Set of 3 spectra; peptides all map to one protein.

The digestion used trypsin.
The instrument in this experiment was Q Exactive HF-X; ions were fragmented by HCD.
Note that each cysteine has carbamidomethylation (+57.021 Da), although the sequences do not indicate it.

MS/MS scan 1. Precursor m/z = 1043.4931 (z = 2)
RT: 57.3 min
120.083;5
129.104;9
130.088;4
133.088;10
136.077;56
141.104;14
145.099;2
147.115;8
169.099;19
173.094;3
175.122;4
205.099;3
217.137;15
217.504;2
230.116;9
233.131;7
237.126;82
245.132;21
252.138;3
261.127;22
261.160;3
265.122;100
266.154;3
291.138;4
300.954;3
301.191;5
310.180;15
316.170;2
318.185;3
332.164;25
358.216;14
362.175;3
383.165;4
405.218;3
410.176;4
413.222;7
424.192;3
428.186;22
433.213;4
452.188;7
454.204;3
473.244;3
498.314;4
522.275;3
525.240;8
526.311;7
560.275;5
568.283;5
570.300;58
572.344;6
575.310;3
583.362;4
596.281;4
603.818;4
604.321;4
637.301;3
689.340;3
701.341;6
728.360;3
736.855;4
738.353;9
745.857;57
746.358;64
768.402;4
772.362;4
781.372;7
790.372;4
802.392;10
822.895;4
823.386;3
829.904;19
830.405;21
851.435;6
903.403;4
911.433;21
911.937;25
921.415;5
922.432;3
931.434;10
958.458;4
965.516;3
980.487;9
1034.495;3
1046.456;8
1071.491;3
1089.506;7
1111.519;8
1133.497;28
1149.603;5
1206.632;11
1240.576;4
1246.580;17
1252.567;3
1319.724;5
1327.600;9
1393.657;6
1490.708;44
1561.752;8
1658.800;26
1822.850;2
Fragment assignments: 147.115 y1, 310.180 y2, 473.244 y3, 570.300 y4, 701.341 y5, 802.392 y6, 931.434 y7, 1046.456 y8, 1133.497 y9, 1246.580 y10, 1393.657 y11, 1490.708 y12, 745.857 y12^2+, 1561.752 y13, 781.372 y13^2+, 1658.800 y14, 829.904 y14^2+, 911.433 y15^2+, 265.122 b2, 428.186 b3, 525.240 b4, 596.281 b5, 129.104 y1-H2O, 130.088 y1-NH3, 736.855 y12-H2O^2+, 410.176 b3-H2O, 237.126 a2, 568.283 a5, 1034.495 prec-H2O^2+, 141.104 int PA-CO, 169.099 int PA, 217.137 int PF-CO, 233.131 int YP-CO, 245.132 int PF, 261.127 int YP, 266.154 int PAP, 316.170 int APF, 332.164 int YPA, 358.216 int PFL, 413.222 int PAPF, 424.192 int YYP, 526.311 int PAPFL, 560.275 int PFLSD, 120.083 immonium F, 136.077 immonium Y, 746.358 y12^2+ isotope, 830.405 y14^2+ isotope, 911.937 y15^2+ isotope
Candidate: TYYPAPFLSDETMPYYK (99%)

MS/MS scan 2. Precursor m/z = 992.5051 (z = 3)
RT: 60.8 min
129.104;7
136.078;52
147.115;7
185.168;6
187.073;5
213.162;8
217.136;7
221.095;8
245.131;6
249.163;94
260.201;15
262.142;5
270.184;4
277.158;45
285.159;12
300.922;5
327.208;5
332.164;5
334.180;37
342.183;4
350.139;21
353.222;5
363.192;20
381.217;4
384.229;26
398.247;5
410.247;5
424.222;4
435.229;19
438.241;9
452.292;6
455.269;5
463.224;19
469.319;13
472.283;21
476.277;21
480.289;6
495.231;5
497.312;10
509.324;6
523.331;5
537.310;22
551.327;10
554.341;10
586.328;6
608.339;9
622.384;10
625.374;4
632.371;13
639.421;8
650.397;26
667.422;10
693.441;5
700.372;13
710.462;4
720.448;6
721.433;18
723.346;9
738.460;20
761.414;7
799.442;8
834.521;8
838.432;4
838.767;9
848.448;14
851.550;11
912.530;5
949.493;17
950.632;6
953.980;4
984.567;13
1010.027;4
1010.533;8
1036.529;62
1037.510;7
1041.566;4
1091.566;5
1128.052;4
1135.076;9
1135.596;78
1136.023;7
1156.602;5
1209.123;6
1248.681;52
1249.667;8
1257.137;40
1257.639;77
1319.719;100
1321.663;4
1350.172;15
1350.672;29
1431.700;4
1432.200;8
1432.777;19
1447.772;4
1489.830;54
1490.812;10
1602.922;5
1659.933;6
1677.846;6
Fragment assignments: 147.115 y1, 260.201 y2, 472.283 y4, 586.328 y5, 700.372 y6, 799.442 y7, 912.530 y8, 1041.566 y9, 1156.602 y10, 1447.772 y12, 1677.846 y14, 1010.027 y17^2+, 1091.566 y18^2+, 1135.076 y19^2+, 1257.137 y21^2+, 1321.663 y22^2+, 1350.172 y23^2+, 1431.700 y24^2+, 277.158 b2, 334.180 b3, 463.224 b4, 129.104 y1-H2O, 249.163 a2, 435.229 a4, 327.208 int LVN, 332.164 int PFS, 350.139 int YGE, 495.231 int PFSY, 723.346 int PFSYID, 136.078 immonium Y, 1010.533 y17^2+ isotope, 1257.639 y21^2+ isotope, 1350.672 y23^2+ isotope, 1432.200 y24^2+ isotope
Candidate: IYGEPFSYIDITEKYDELVNNPDIK (99%)

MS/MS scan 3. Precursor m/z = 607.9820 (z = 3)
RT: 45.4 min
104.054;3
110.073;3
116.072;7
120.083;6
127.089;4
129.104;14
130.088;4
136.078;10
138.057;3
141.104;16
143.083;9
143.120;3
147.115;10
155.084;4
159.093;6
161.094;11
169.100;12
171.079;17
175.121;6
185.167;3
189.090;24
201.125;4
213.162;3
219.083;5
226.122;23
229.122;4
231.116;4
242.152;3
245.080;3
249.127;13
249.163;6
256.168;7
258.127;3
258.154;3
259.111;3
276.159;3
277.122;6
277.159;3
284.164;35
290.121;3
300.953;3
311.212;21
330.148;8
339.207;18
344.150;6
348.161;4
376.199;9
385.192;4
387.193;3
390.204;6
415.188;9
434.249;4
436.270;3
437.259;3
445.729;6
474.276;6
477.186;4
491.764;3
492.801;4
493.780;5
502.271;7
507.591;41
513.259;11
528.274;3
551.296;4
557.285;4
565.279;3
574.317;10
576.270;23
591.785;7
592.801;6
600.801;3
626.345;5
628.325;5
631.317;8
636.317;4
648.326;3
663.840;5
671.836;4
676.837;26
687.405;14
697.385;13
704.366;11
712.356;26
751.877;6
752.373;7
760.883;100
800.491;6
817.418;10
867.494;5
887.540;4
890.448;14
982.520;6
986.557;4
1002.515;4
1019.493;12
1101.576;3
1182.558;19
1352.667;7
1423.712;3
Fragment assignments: 147.115 y1, 276.159 y2, 390.204 y3, 576.270 y5, 704.366 y6, 890.448 y7, 445.729 y7^2+, 1019.493 y8, 1182.558 y9, 591.785 y9^2+, 648.326 y10^2+, 1352.667 y11, 676.837 y11^2+, 1423.712 y12, 712.356 y12^2+, 760.883 y13^2+, 507.591 y13^3+, 189.090 b2, 129.104 y1-H2O, 130.088 y1-NH3, 751.877 y13-H2O^2+, 752.373 y13-NH3^2+, 171.079 b2-H2O, 284.164 b3-H2O, 161.094 a2, 141.104 int PA-CO, 169.100 int PA, 226.122 int PAG, 242.152 int AGL, 249.163 int LY-CO, 277.159 int LY, 339.207 int IPAG, 502.271 int PAGLY, 631.317 int PAGLYE, 136.078 immonium Y, 159.093 immonium W
Candidate: STIPAGLYEWKGENEK (99%)
Further peaks fit a co-eluting peptide: LDDAIIHYVR (2+), giving 175.121 y1, 229.122 b2, 344.150 b3, 415.188 b4, 437.259 y3, 528.274 b5, 574.317 y4, 687.405 y5, 800.491 y6, 986.557 y8

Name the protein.
Ribonucleoside-diphosphate reductase (nrdE, A0AAW9JVT6, Carnobacterium maltaromaticum).

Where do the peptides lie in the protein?
IYGEPFSYIDITEKYDELVNNPDIK (315-339), TYYPAPFLSDETMPYYK (616-632), STIPAGLYEWKGENEK (665-680).

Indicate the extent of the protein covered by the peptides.
That is 58 of 724 residues, so 8%.